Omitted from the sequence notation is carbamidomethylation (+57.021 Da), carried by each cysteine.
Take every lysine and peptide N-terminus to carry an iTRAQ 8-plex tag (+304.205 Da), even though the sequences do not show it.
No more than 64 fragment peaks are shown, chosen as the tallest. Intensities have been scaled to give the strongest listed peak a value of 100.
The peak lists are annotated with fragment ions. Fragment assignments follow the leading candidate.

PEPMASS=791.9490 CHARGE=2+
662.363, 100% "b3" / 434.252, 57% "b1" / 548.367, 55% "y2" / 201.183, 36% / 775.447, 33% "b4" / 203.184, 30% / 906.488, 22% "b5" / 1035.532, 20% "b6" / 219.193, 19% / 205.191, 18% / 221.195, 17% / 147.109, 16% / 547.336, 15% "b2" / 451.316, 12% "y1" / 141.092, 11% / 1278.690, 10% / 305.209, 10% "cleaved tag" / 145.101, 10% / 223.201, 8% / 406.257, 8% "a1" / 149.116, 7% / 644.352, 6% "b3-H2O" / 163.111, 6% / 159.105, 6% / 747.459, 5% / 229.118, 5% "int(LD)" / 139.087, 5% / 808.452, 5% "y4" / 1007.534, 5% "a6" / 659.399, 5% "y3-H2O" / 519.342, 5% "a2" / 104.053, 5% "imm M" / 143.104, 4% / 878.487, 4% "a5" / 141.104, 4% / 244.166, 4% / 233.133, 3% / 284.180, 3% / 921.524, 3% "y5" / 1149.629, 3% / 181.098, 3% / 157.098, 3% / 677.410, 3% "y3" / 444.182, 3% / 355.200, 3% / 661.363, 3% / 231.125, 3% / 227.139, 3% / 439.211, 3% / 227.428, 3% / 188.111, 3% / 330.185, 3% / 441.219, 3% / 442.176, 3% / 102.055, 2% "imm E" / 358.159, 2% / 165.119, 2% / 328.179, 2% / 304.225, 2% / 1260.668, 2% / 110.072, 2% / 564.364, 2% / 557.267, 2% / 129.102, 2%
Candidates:
  ELDIMEPK	99%
Modified residues: only the fixed ones | Molecular formula: C56[13C]14H119N15[15N]2O21S | Theoretical neutral mass: 1581.8898 Da | Error: -4.0 ppm | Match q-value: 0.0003

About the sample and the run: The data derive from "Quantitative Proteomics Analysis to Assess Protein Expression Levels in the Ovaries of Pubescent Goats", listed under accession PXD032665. The biological source of the sample is Capra hircus. Sample conditions: strain: Anhui white goat; material: ovary; itraq mix: prepubertal and pubertal ovaries. Enzymatic digestion was performed using trypsin. These spectra were measured on Q Exactive HF.